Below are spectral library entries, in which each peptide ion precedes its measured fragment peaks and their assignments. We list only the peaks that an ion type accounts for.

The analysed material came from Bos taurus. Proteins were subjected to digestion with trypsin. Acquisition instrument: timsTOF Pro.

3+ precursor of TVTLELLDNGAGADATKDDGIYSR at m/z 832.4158
302.173, 9.3 "b3"
344.184, 4.8 "TLE internal"
397.244, 8.5 "b4-H2O"
415.258, 3.3 "b4"
526.288, 7.1 "b5-H2O"
527.766, 2.5 "y9++"
544.297, 8.8 "b5"
563.270, 2.0 "y10++"
639.371, 2.2 "b6-H2O"
657.379, 10.4 "b6"
684.819, 2.8 "y13++"
752.456, 4.1 "b7-H2O"
770.471, 4.5 "b7"
827.414, 2.2 "b17-NH3++"
1036.028, 2.0 "b21++"
1311.620, 2.6 "y12"
1496.700, 10.5 "y15"
1610.741, 18.0 "y16"
1725.772, 38.3 "y17"
1838.847, 43.2 "y18"
1951.945, 63.7 "y19"
2062.971, 2.5 "y20-H2O"
2080.974, 48.3 "y20"
2194.068, 20.3 "y21"
2278.093, 8.8 "y22-NH3"
2295.109, 100.0 "y22"
2495.226, 66.1 "prec"
ID confidence: 99%

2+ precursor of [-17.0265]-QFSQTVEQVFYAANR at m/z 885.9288
289.168, 4.3 "y2"
360.202, 37.5 "y3"
431.236, 49.2 "y4"
456.188, 26.7 "b4-H2O"
474.200, 16.5 "b4"
557.238, 75.4 "b5-H2O"
575.248, 60.8 "b5"
594.302, 63.1 "y5"
646.320, 4.8 "a6"
656.302, 90.9 "b6-H2O"
674.316, 37.6 "b6"
741.362, 100.0 "y6"
803.359, 24.4 "b7"
840.439, 9.1 "y7"
931.428, 15.5 "b8"
968.493, 41.2 "y8"
1030.482, 62.4 "b9"
1097.537, 77.8 "y9"
1177.561, 13.9 "b10"
1196.598, 33.0 "y10"
1297.651, 8.7 "y11"
ID confidence: 99%

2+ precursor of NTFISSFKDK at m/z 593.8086
244.132, 3.5 "y2-H2O"
262.142, 4.7 "y2"
345.160, 2.3 "b3-H2O"
363.168, 12.7 "b3"
477.264, 2.6 "y8-H2O++"
527.783, 2.5 "y9-H2O++"
536.791, 15.7 "y9++"
537.299, 2.5 "y4"
563.281, 3.4 "b5"
624.338, 5.2 "y5"
711.370, 40.2 "y6"
824.452, 38.2 "y7"
971.521, 35.7 "y8"
1186.611, 100.0 "prec"
ID confidence: 99%

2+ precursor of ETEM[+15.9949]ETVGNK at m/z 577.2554
318.179, 35.7 "y3"
417.245, 32.5 "y4"
489.167, 16.8 "b4-H2O"
518.292, 37.5 "y5"
629.322, 5.4 "y6-H2O"
647.337, 28.7 "y6"
719.255, 15.0 "b6-H2O"
794.369, 28.6 "y7"
818.321, 3.5 "b7-H2O"
836.335, 4.8 "b7"
923.413, 41.1 "y8"
1153.507, 100.0 "prec"
ID confidence: 99%